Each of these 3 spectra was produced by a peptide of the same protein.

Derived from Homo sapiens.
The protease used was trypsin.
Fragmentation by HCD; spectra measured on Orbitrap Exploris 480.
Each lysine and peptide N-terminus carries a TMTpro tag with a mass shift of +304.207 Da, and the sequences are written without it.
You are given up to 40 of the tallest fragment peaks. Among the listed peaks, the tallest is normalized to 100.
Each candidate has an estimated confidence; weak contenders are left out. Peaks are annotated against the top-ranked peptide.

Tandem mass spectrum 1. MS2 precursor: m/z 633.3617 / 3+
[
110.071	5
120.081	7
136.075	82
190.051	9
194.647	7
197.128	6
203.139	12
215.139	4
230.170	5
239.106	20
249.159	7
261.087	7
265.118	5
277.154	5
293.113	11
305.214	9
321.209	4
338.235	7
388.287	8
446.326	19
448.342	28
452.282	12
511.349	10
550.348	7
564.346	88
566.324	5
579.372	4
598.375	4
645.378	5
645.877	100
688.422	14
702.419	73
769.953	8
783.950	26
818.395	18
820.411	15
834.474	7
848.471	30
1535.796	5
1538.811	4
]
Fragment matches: y2 (203.139), b1 (452.282), b4²⁺ (564.346), b5²⁺ (645.877), b6²⁺ (702.419), b7²⁺ (783.950), b8²⁺ (848.471), YL-CO internal (249.159), YE-CO internal (265.118), YL internal (277.154), YE internal (293.113), immonium F (120.081), immonium Y (136.075), cleaved tag (305.214)
Call: FWGKYLYEIA
How sure: very high
Other candidates: nothing close

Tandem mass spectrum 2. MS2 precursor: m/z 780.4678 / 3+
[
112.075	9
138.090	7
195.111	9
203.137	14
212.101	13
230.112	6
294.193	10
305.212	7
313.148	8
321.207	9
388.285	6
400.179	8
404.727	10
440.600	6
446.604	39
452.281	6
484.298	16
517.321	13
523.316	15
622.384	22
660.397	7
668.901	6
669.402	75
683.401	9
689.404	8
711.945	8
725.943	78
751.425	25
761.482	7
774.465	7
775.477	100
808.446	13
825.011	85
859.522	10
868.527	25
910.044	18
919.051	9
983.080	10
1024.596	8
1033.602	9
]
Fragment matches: y2 (203.137), b1 (452.281), b2 (523.316), b3 (622.384), b4 (751.425), b5 (808.446), b7²⁺ (669.402), b8²⁺ (725.943), b9²⁺ (775.477), b10²⁺ (825.011), b11²⁺ (868.527), b12²⁺ (919.051), b13²⁺ (983.080), b14²⁺ (1033.602), b7-H2O²⁺ (660.397), b11-H2O²⁺ (859.522), b12-H2O²⁺ (910.044), b14-H2O²⁺ (1024.596), TQ-H2O internal (212.101), TQ internal (230.112), cleaved tag (305.212)
Call: FAVEGPKLVVSTQTALA
How sure: very high
Other candidates: nothing close

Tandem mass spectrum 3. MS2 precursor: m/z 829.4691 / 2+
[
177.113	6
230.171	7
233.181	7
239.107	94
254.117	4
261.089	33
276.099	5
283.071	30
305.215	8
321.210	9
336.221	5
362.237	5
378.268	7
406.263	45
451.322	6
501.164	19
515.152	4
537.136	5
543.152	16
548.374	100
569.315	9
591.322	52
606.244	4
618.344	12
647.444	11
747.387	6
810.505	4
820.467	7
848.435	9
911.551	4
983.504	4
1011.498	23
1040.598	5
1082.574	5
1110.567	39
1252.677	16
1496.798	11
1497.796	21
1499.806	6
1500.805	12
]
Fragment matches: y1 (451.322), y2 (548.374), y3 (647.444), y4 (810.505), y5 (911.551), y6 (1040.598), y8 (1252.677), b1 (406.263), b3 (618.344), b4 (747.387), b5 (848.435), b6 (1011.498), b7 (1110.567), y7-H2O²⁺ (569.315), a1 (378.268), a6 (983.504), a7 (1082.574), parent-H2O²⁺ (820.467), PDETY internal (606.244), cleaved tag (305.215)
Call: TPDETYVPK
How sure: very high
Other candidates: nothing close

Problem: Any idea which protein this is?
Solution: Albumin (ALB, P02769, Bos taurus).

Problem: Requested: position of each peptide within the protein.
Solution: FWGKYLYEIA (157-166), TPDETYVPK (515-523), FAVEGPKLVVSTQTALA (591-607).

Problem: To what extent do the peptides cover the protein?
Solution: Coverage: 36 of 607 residues, 6%.